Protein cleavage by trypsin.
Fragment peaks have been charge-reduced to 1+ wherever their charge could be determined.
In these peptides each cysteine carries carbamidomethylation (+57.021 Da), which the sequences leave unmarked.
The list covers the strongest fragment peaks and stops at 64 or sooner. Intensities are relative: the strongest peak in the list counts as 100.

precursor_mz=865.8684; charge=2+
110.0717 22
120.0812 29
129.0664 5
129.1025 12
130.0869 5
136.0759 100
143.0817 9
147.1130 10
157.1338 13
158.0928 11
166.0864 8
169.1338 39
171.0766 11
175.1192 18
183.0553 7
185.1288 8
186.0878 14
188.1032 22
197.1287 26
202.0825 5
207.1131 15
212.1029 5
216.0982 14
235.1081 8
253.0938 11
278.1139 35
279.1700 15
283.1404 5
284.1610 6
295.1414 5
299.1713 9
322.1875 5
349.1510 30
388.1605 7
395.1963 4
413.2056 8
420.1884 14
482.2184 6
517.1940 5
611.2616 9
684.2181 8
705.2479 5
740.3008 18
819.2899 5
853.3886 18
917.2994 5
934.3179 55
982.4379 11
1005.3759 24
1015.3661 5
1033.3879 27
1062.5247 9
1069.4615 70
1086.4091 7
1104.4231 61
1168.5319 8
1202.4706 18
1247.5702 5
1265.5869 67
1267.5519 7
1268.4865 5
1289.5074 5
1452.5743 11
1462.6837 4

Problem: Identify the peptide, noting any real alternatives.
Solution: YSHDSDNDVAYNAIF
Confidence: 99%
Competing matches: none

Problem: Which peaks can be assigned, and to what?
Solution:
m/z 166.0864: y1
m/z 279.1700: y2
m/z 388.1605: b3
m/z 705.2479: b6
m/z 819.2899: b7
m/z 934.3179: b8
m/z 1033.3879: b9
m/z 517.1940: b9²⁺
m/z 1104.4231: b10
m/z 1452.5743: b13
m/z 917.2994: b8-NH3
m/z 1015.3661: b9-H2O
m/z 1086.4091: b10-H2O
m/z 299.1713: NAI internal
m/z 349.1510: AYN internal
m/z 420.1884: AYNA internal
m/z 110.0717: Imm-H
m/z 120.0812: Imm-F
m/z 136.0759: Imm-Y

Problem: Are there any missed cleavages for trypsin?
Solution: None were missed.